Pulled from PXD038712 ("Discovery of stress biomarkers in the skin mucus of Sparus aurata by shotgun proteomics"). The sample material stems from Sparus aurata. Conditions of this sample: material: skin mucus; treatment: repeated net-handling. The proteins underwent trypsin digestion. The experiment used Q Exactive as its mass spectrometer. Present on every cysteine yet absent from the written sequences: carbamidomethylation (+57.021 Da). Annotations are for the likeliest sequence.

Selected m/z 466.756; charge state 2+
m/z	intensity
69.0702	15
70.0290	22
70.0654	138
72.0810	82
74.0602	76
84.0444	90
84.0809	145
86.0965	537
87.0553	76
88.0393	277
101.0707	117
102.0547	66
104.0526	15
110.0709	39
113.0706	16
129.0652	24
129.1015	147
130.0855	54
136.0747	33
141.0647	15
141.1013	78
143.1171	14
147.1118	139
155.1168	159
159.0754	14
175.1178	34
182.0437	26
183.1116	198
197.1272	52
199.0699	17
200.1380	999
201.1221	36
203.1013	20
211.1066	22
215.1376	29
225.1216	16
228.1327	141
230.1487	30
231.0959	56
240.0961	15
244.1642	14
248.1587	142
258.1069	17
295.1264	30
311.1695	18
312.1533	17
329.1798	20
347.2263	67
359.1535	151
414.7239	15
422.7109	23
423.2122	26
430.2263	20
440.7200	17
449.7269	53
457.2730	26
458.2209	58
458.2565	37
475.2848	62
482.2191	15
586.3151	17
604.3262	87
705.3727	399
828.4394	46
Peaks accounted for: y1 (147.1118), y2 (248.1587), y3 (347.2263), y4 (475.2848), y5 (604.3262), y6 (705.3727), b2 (228.1327), b3 (329.1798), b4 (458.2209), y1-H2O (129.1015), y1-NH3 (130.0855), y2-H2O (230.1487), y4-H2O (457.2730), y4-NH3 (458.2565), y5-H2O (586.3151), b2-NH3 (211.1066), b3-H2O (311.1695), b3-NH3 (312.1533), a1 (87.0553), a2 (200.1380), a4 (430.2263), VT-H2O internal (183.1116), IT-H2O internal (197.1272), VT internal (201.1221), TE-CO internal (203.1013), IT internal (215.1376), TE internal (231.0959), EQ-H2O internal (240.0961), EQ internal (258.1069), TEQ internal (359.1535), imm(V) (72.0810), imm(T) (74.0602), imm(E-H2O) (84.0444), imm(K-NH3) (84.0809), imm(L/I) (86.0965), imm(Q) (101.0707), imm(E) (102.0547)
Top hit: NITEQVTK - very high
Matched intensity: 78%
Bond coverage: 6 of 7
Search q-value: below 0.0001
Protein: Receptor expression-enhancing protein (zgc:101744, A0A671VCX6)
Organism: Sparus aurata
Measured neutral mass: 931.497 Da
Order taken from the database: N1-I2